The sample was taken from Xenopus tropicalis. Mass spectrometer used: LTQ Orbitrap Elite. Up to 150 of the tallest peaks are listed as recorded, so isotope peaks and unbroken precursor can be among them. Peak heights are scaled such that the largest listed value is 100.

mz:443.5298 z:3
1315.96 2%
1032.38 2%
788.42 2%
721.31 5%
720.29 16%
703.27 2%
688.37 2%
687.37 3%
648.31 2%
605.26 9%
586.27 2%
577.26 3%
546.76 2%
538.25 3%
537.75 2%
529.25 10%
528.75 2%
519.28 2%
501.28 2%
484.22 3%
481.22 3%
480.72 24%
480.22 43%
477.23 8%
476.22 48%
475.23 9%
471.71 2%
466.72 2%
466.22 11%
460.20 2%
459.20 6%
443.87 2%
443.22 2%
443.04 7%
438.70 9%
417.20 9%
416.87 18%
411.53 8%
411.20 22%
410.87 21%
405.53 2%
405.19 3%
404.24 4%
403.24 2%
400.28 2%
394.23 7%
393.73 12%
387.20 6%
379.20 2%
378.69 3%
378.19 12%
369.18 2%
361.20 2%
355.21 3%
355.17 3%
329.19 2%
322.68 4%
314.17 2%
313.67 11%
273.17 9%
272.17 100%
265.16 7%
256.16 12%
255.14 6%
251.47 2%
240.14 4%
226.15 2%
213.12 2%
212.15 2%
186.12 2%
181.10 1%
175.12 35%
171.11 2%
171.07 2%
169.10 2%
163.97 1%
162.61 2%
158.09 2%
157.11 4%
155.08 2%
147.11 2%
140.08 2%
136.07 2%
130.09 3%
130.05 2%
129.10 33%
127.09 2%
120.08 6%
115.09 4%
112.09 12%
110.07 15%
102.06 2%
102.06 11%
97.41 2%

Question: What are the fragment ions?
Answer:
175.12	y1 +R
272.17	y2 +P
361.20	b3 +RGF
476.22	b4 +D
605.26	b5 +E
720.29	b6 +D
438.70	b7^2 +R
157.11	y1-18
158.09	y1-17
255.14	y2-17
355.21	y3-98
256.16	y4-98^2
313.67	y5-98^2
378.19	y6-98^2
537.75	y9-98^2
459.20	b4-17
703.27	b6-17
480.22	b8-98^2
528.75	b9-98^2
577.26	a5
410.87	precursor-98^3
102.06	E immonium
112.09	R-17 immonium
120.08	F immonium
273.17	y2 13C
314.17	y5-98^2 13C
378.69	y6-98^2 13C
379.20	y6-98^2 13C2
411.20	precursor-98^3 13C
411.53	precursor-98^3 13C2
460.20	b4-17 13C
477.23	b4 13C
480.72	b8-98^2 13C
481.22	b8-98^2 13C2
538.25	y9-98^2 13C
721.31	b6 13C

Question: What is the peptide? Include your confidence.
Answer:
  RGFDEDRT[+79.9663]PR, probability 99%